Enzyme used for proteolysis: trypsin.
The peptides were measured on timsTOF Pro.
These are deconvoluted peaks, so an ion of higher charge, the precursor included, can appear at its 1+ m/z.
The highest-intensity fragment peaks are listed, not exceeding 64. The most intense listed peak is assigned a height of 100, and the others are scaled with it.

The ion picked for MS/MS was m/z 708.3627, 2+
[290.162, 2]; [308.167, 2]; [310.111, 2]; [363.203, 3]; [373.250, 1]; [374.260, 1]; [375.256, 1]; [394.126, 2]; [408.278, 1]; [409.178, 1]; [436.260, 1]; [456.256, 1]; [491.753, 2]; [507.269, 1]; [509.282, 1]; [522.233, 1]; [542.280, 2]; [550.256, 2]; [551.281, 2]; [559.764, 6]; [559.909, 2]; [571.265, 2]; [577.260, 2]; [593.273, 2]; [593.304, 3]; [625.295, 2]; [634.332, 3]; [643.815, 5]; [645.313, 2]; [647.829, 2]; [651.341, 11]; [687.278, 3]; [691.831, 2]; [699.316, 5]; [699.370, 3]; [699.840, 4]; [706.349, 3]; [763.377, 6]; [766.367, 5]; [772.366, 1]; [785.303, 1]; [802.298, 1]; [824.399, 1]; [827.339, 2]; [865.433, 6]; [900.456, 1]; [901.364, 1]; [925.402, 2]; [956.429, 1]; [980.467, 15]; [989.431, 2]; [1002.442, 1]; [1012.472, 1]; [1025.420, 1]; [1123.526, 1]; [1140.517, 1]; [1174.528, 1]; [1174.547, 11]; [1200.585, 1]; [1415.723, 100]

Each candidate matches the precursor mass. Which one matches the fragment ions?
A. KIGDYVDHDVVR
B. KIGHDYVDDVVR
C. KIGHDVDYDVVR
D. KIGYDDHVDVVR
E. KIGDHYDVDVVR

(C)
The b and y ion matches total 3 for A, 6 for B, 8 for C, 3 for D and 4 for E.

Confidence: almost certain, 99%
Peak annotations: 373.250 (y3), 651.341 (y5), 766.367 (y6), 865.433 (y7), 980.467 (y8), 1174.547 (y10), 436.260 (b4), 551.281 (b5), 522.233 (b9^2), 634.332 (y5-NH3), 550.256 (y9-H2O^2), 699.370 (p-H2O^2), 699.840 (p-NH3^2), 1415.723 (p), 308.167 (internal IGH), 310.111 (internal GHD), 409.178 (internal GHDV)